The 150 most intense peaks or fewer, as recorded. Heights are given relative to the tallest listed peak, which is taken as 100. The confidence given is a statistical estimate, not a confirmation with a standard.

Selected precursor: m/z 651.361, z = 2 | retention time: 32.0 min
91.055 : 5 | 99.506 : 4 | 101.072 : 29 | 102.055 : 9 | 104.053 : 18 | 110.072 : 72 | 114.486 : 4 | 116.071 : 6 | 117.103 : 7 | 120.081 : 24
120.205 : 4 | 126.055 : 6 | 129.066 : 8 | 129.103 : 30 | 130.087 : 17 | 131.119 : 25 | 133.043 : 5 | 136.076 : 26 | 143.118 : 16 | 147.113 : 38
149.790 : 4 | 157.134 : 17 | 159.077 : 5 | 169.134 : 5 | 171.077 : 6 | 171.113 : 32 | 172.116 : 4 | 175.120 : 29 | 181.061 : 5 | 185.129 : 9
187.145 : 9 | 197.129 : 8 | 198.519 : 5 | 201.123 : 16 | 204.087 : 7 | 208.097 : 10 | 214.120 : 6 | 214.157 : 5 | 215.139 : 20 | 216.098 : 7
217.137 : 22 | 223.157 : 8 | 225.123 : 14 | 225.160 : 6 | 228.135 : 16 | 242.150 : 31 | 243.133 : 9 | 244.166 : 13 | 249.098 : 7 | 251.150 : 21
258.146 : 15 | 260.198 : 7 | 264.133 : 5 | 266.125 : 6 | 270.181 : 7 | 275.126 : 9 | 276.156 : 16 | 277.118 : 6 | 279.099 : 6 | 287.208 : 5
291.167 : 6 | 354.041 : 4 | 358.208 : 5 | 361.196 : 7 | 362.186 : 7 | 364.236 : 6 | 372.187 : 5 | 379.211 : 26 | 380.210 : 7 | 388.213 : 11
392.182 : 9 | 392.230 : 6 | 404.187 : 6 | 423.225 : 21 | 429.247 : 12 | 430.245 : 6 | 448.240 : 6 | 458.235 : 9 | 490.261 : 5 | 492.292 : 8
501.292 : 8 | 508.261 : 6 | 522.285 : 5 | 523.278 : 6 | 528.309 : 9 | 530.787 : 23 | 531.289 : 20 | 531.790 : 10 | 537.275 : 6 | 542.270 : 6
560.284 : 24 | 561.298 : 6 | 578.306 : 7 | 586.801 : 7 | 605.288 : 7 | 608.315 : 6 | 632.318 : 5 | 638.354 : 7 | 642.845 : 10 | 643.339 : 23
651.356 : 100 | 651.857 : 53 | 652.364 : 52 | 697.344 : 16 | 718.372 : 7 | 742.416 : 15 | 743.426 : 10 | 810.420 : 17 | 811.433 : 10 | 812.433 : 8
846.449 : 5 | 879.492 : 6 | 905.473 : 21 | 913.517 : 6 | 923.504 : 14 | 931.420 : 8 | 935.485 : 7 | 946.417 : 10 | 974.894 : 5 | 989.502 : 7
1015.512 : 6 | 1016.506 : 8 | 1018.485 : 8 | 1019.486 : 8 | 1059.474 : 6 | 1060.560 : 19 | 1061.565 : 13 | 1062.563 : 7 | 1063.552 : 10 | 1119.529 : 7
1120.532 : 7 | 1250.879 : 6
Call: IQHLIHHFEK, 0.99
Modified residues: none; Monoisotopic mass: 1300.7040 Da; Intensity explained: 47%; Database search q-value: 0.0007; Termini: one end was not made by the enzyme
Fragment ions:
* 147.113 = y1
* 276.156 = y2
* 423.225 = y3
* 560.284 = y4
* 697.344 = y5
* 810.420 = y6
* 923.504 = y7
* 1060.560 = y8
* 530.787 = y8 2+
* 242.150 = b2
* 379.211 = b3
* 492.292 = b4
* 879.492 = b7
* 578.306 = b9 2+
* 129.103 = y1-H2O
* 130.087 = y1-NH3
* 258.146 = y2-H2O
* 542.270 = y4-H2O
* 225.123 = b2-NH3
* 361.196 = b3-H2O
* 362.186 = b3-NH3
* 214.157 = a2
* 642.845 = precursor-NH3 2+
* 651.356 = precursor 2+
* 364.236 = int. HLI
* 501.292 = int. HLIH
* 101.072 = Q immonium
* 102.055 = E immonium
* 110.072 = H immonium
* 120.081 = F immonium
* 531.289 = y8 2+ isotope
* 531.790 = y8 2+ 2nd isotope
* 651.857 = precursor 2+ isotope
* 652.364 = precursor 2+ 2nd isotope
* 1061.565 = y8 isotope
* 1062.563 = y8 2nd isotope

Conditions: Protease: trypsin. Precursor fragmentation: HCD.